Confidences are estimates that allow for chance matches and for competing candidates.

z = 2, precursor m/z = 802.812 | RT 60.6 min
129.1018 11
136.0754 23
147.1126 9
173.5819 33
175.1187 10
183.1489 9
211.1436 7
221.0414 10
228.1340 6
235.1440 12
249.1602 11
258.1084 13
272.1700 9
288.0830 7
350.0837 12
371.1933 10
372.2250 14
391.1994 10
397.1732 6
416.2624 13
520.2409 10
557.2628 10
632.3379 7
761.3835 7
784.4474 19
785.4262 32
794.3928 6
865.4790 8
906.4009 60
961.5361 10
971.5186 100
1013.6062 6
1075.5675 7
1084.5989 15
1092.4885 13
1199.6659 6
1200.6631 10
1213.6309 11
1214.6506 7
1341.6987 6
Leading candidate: C[+45.9877]AEYWPSMEEGTR
ID confidence: 90%
Intensity explained: 22%
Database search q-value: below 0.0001
Order not shown by the fragments: C1-A2, P6-T12
Peak identities: 136.0754 (Imm-Y), 175.1187 (y1), 221.0414 (b2), 350.0837 (b3), 906.4009 (y8), 1092.4885 (y9)
Another precursor seems to contribute: YVQELPLETDGALR (2+, m/z 802.42): 391.1994 (b3), 416.2624 (y4), 520.2409 (b4), 632.3379 (y6), 761.3835 (y7), 971.5186 (y9), 1084.5989 (y10), 1341.6987 (y12)

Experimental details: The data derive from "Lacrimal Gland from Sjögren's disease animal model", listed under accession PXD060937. The sample under study is from Mus musculus. Conditions of this sample: material: lacrimal gland; strain: NOR/LtJ (NOD-derived); health: Sjögren's disease model (dry eye); time: 38 weeks of age; extract: urea lysate, S-Trap tryptic digest. Proteolysis was carried out with trypsin. Spectra from Orbitrap Fusion ETD, fragmentation method HCD.